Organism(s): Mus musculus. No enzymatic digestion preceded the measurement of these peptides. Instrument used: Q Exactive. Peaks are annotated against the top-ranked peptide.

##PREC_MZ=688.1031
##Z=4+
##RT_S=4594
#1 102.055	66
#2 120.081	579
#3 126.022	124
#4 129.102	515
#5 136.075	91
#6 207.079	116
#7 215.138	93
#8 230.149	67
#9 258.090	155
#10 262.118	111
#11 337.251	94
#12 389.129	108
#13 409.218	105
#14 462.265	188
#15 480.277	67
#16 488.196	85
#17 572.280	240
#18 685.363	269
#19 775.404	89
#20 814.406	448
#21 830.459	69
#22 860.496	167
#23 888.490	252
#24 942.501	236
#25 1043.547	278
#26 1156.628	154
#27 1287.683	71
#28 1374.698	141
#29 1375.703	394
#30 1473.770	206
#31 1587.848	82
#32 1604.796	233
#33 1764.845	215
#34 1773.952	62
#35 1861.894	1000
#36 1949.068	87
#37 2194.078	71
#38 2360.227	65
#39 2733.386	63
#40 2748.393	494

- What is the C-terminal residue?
  The residue is arginine (R).

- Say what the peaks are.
  409.22 = y3 +FSR | 572.28 = y4 +Y | 685.36 = y5 +L | 814.41 = y6 +E | 942.50 = y7 +K | 1043.55 = y8 +T | 1156.63 = y9 +L | 1287.68 = y10 +M | 1374.70 = y11 +S | 1473.77 = y12 +V | 1604.80 = y13 +M | 1764.85 = y14 +C(+57.02) | 1861.89 = y15 +P | 262.12 = b2 +FN | 775.40 = b6 | 888.49 = b7 +I | 860.50 = a7 | 215.14 = int. LT | 230.15 = int. TK | 258.09 = int. PC(+57.02) | 389.13 = int. PC(+57.02)M | 488.20 = int. PC(+57.02)MV | 102.06 = imm(E) | 120.08 = imm(F) | 136.08 = imm(Y)

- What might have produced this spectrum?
  FNEKKQIPC(+57.02)MVSMLTKELYFSR, probability 0.99

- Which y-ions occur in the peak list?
  y3, y4, y5, y6, y7, y8, y9, y10, y11, y12, y13, y14 and y15.